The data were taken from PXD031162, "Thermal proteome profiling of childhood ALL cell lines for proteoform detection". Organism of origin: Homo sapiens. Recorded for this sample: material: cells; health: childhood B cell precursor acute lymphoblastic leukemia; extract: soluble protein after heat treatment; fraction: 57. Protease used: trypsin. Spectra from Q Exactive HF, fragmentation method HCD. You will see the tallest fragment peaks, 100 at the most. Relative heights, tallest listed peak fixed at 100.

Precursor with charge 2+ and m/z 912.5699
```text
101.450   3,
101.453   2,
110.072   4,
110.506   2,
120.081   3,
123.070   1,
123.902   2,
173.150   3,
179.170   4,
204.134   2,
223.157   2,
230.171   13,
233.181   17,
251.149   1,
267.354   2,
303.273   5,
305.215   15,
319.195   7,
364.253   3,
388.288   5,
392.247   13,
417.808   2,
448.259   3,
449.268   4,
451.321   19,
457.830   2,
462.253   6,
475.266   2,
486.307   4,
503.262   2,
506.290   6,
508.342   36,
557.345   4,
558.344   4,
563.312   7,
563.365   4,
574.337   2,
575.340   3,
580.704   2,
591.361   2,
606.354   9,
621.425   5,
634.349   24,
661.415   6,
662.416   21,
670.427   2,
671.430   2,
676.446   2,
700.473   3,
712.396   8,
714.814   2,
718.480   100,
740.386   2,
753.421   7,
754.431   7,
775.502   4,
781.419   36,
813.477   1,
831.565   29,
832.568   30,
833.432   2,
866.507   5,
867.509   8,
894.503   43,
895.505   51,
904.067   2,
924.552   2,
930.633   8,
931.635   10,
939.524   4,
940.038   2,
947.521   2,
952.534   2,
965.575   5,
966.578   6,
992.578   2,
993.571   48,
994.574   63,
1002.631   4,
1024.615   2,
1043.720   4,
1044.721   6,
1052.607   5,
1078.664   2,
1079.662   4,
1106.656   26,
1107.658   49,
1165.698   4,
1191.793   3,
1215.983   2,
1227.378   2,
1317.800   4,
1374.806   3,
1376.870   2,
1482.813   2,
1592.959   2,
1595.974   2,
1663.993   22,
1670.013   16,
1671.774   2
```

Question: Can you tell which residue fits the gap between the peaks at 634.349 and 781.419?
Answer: Difference 147.070, in line with phenylalanine (F) (residue mass 147.068).

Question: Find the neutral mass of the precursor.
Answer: It is 1823.125 Da, since (m/z − 1.00728) × 2 gives that value.

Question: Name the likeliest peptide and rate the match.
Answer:
1. [TMTpro]-SGGGAFLVLPLGK[TMTpro] - 99%

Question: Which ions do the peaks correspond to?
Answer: y1 451.321 | y2 508.342 | y3 621.425 | y4 718.480 | y5 831.565 | y6 930.633 | y7 1043.720 | b1 392.247 | b2 449.268 | b3 506.290 | b4 563.312 | b5 634.349 | b6 781.419 | b7 894.503 | b8 993.571 | b9 1106.656 | y4-H2O 700.473 | a1 364.253 | a5 606.354 | a6 753.421 | a7 866.507 | a8 965.575 | a9 1078.664 | imm. F 120.081 | cleaved tag 305.215 | y5 isotope 832.568

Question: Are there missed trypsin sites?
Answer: Missed cleavages: none.

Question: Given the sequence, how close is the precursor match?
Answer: We calculate m/z 912.5656, so the error is +4.7 ppm.